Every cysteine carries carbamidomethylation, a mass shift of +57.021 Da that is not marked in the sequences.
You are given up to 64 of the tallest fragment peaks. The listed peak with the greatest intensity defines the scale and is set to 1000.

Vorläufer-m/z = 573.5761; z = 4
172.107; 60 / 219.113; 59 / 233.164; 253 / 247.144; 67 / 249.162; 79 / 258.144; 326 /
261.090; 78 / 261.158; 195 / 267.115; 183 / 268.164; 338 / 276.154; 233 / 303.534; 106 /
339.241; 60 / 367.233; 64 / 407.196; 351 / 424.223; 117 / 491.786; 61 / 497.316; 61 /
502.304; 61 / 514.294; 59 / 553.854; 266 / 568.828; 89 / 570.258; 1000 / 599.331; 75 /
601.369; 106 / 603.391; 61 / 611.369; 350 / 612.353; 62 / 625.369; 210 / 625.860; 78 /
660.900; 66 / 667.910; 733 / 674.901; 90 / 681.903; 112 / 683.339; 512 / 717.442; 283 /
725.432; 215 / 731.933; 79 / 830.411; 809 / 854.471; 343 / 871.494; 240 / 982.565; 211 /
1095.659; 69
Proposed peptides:
#1 IDQRVLEKLPGLVFLYMEK (0.99)
Calculated monoisotopic mass: 2290.2759 Da
Explained intensity: 65%
Protein: Prolargin (PRELP, P51888)
Position in protein: 141-159
Organism: Homo sapiens
Observed mass: 2290.275 Da
Fragment matches:
int FL-CO: 233.164
int VF: 247.144
y2-H2O: 258.144
int ME: 261.090
int FL: 261.158
int LPG: 268.164
y2: 276.154
int KLP: 339.241
int PGLV: 367.233
y3: 407.196
int FLY: 424.223
b8^2: 491.786
int QRVL: 497.316
y4: 570.258
b5: 612.353
b11^2: 625.369
b12^2: 681.903
y5: 683.339
b6: 725.432
y6: 830.411
b7: 854.471
b8: 982.565
b9: 1095.659

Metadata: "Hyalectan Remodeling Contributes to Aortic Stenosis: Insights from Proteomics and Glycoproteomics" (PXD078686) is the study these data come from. organism=Homo sapiens. Recorded for this sample: material: aortic valve leaflet; extract: 4 M guanidine hydrochloride extract (core matrisome), deglycosylated. Proteins were digested with trypsin. Spectra were recorded on Q Exactive HF using HCD fragmentation.